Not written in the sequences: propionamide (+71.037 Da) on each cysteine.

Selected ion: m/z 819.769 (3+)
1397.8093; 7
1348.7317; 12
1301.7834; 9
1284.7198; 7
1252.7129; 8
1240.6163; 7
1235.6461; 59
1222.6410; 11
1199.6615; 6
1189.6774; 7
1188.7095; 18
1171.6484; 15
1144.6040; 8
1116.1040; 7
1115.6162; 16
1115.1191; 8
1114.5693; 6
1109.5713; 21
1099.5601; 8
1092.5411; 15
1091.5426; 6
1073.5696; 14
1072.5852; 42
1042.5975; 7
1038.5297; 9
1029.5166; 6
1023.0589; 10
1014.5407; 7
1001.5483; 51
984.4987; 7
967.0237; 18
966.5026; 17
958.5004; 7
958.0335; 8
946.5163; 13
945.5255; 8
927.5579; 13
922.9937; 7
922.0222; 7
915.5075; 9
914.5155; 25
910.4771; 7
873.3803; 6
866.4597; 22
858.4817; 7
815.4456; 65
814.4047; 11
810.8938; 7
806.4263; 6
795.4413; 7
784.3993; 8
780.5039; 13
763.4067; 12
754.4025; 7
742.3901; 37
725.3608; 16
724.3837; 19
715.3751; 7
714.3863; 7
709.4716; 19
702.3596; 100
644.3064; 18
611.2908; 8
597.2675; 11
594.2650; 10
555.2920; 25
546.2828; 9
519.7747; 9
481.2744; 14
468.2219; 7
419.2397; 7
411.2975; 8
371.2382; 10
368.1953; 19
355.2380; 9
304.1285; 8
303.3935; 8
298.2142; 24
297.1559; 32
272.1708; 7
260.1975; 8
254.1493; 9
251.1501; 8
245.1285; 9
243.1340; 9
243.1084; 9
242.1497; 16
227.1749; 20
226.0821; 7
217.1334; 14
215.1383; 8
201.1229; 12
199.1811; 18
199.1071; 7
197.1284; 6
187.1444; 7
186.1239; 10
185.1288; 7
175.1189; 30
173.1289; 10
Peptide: QNWSLLPAQAIYASVLPGELMR
How sure: firm, 99%
Mods: none
Intensity explained: 50%
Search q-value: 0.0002
Protein: Replication factor C subunit 1 (RFC1, P35251)
Protein positions: 929-950
Residues whose order the peaks leave open: Q1-N2, W3-L6, P7-A8, P17-E19, L20-M21
Fragment annotation:
| m/z | ion |
|---|---|
| 173.1289 | SL-CO internal |
| 175.1189 | y_1 |
| 185.1288 | AI internal |
| 199.1811 | LL-CO internal |
| 201.1229 | SL internal |
| 215.1383 | EL-CO internal |
| 226.0821 | b_2-NH3 |
| 227.1749 | LL internal |
| 243.1084 | b_2 |
| 243.1340 | EL internal |
| 297.1559 | PAQ internal |
| 368.1953 | PAQA internal |
| 419.2397 | y_3 |
| 481.2744 | PAQAI internal |
| 611.2908 | b_5-H2O |
| 702.3596 | y_6 |
| 724.3837 | b_6-H2O |
| 725.3608 | b_6-NH3 |
| 742.3901 | b_6 |
| 815.4456 | y_7 |
| 910.4771 | b_8 |
| 914.5155 | y_8 |
| 1001.5483 | y_9 |
| 1038.5297 | b_9 |
| 1072.5852 | y_10 |
| 1092.5411 | b_10-NH3 |
| 1109.5713 | b_10 |
| 1222.6410 | b_11 |
| 1235.6461 | y_11 |
| 1348.7317 | y_12 |

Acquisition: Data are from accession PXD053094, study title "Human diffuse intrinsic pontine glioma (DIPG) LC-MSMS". The sample was prepared from Homo sapiens. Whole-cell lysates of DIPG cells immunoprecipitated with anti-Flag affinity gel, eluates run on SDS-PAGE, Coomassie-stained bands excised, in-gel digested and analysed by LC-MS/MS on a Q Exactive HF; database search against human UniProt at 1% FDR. The sample: material: anti-Flag immunoprecipitate from whole-cell lysate; extract: Flag affinity pull-down, SDS-PAGE gel bands. Protease for the digest: trypsin. Acquisition details: instrument Q Exactive HF, fragmentation HCD.